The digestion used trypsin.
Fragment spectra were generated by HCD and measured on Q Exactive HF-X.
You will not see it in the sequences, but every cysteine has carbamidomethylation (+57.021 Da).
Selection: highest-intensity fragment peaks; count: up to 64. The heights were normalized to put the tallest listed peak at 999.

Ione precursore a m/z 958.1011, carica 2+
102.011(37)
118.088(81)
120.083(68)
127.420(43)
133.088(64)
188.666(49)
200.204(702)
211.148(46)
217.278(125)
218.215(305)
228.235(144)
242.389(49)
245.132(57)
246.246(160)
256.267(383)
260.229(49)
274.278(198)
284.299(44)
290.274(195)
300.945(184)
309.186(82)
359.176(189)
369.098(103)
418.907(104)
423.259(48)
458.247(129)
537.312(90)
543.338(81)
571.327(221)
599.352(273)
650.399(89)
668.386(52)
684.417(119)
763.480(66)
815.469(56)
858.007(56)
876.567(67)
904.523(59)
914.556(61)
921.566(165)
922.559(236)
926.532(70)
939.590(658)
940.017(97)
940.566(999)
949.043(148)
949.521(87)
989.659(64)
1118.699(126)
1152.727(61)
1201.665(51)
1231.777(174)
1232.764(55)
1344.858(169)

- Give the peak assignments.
  * 571.327 = b5
* 1231.777 = y10
* 1344.858 = y11
* 1118.699 = y9
* 684.417 = b6
* 537.312 = y4
* 650.399 = y5
* 543.338 = a5
* 926.532 = b8
* 120.083 = imm F
* 876.567 = y7
* 763.480 = y6
* 989.659 = y8
* 1152.727 = b10
* 423.259 = y3
* 211.148 = b2

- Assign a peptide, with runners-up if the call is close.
  IPFNVLLELLILNYLK
Confidence in the match: secure

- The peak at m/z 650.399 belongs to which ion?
  Ion y5 is the peak at m/z 650.399: the last 5 residues (LNYLK), charge 1+.

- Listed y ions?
  y3, y4, y5, y6, y7, y8, y9, y10 and y11.

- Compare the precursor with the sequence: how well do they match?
  By calculation the m/z is 958.0870, which means an error of +14.7 ppm.

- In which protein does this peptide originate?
  MurR/RpiR family transcriptional regulator (CNY62_00735, A0A1D2LS21, Brochothrix thermosphacta), residues 238 to 253 (shared; other genes: 1).